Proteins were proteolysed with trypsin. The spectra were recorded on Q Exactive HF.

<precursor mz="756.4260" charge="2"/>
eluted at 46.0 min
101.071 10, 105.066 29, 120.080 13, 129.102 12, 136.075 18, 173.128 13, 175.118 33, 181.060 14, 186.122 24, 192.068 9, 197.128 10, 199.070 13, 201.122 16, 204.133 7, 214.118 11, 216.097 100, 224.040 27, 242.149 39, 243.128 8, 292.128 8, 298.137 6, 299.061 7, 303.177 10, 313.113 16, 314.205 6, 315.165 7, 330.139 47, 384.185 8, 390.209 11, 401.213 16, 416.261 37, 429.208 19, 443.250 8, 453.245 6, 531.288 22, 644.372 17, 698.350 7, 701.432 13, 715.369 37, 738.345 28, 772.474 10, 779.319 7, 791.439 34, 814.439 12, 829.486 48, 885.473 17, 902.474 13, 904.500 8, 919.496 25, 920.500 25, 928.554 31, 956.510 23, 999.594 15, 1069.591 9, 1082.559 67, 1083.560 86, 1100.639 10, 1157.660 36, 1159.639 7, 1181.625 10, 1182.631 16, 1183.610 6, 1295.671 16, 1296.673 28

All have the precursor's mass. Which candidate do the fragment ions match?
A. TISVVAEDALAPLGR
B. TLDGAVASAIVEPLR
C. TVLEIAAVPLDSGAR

C.

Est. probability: 99%
Fragment matches: 173.128 is a2; 175.118 is y1; 201.122 is b2; 303.177 is y3; 314.205 is b3; 390.209 is y4; 443.250 is b4; 698.350 is y7-NH3; 715.369 is y7; 814.439 is y8; 885.473 is y9; 956.510 is y10; 1069.591 is y11